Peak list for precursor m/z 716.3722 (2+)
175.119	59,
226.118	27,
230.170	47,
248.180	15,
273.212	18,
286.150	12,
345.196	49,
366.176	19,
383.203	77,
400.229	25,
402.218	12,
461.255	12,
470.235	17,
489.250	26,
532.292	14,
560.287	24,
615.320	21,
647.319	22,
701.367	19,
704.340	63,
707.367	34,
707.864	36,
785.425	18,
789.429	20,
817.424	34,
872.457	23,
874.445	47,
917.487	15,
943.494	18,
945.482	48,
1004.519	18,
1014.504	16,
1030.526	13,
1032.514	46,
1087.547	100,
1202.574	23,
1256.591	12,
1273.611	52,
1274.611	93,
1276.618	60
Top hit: [TMT6plex]-DGSASGIGASPQR - 99%
PTMs: a TMT 6/10/11-plex tag on the N-terminus | Calculated monoisotopic mass: 1430.7317 Da | Error: -1.3 ppm | Matched intensity: 76% | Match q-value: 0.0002 | Residues whose order the peaks leave open: P11-Q12
Interpreted peaks: y1 at 175.119, internal-PQ at 226.118, cleaved tag at 230.170, y2-17 at 286.150, b1 at 345.196, y3-17 at 383.203, y3 at 400.229, b2 at 402.218, a3 at 461.255, y4-17 at 470.235, b3 at 489.250, a4 at 532.292, b4 at 560.287, y6 at 615.320, b5 at 647.319, b6 at 704.340, prec-18^2 at 707.367, prec-17^2 at 707.864, y8 at 785.425, a7 at 789.429, b7 at 817.424, y9 at 872.457, b8 at 874.445, a9 at 917.487, y10 at 943.494, b9 at 945.482, a10 at 1004.519, b10-18 at 1014.504, y11 at 1030.526, b10 at 1032.514, y12 at 1087.547

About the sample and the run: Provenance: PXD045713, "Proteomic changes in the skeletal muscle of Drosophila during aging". Species of origin: Drosophila melanogaster. The peptides come from proteins digested with trypsin. Run on Orbitrap Fusion, fragmented with HCD.